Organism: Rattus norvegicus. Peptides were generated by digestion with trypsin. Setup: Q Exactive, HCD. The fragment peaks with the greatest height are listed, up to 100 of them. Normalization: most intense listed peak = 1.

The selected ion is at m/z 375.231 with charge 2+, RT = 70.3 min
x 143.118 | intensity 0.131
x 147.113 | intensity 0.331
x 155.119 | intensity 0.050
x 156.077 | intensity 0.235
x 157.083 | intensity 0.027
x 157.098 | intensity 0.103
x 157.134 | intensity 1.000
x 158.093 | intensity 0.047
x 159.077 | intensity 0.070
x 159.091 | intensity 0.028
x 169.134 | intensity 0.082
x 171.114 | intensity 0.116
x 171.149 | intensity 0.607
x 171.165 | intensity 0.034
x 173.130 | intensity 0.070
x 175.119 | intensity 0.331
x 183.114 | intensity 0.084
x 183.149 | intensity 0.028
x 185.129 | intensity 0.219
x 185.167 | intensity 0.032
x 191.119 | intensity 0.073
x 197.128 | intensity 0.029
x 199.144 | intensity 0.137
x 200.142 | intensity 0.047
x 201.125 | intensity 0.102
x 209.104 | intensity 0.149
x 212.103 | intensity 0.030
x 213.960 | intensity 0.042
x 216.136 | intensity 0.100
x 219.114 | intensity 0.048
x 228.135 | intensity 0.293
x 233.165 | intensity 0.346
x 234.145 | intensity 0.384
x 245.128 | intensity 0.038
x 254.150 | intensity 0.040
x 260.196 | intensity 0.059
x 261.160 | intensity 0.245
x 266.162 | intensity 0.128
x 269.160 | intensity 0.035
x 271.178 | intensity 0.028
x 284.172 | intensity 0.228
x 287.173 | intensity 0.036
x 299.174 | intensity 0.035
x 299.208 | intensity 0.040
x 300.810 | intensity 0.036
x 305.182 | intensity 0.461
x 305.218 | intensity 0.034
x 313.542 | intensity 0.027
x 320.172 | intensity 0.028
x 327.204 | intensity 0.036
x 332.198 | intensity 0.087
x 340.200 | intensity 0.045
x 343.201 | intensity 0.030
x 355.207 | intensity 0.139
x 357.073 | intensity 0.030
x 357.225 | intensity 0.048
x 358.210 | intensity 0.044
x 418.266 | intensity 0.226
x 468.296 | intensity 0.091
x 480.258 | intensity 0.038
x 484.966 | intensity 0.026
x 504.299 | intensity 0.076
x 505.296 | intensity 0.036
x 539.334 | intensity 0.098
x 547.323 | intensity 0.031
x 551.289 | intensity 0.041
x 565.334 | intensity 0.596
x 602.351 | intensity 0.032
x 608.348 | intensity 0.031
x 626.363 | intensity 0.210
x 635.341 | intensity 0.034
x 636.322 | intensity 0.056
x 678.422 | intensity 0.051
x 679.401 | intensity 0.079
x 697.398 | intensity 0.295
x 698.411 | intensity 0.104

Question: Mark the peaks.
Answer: 147.11 (y1 +K), 234.15 (y2 +S), 305.18 (y3 +A), 418.27 (y4 +L), 565.33 (y5 +F), 678.42 (y6 +L), 185.13 (b2 +AL), 332.20 (b3 +F), 216.14 (y2-H2O), 287.17 (y3-H2O), 201.13 (y4-NH3++), 547.32 (y5-H2O), 157.13 (a2)

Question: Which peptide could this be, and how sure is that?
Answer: ALFLASK (firm)

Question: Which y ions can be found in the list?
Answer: y1, y2, y3, y4, y5 and y6.

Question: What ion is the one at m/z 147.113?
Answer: m/z 147.113 is y1: the last residue (K), charge 1+.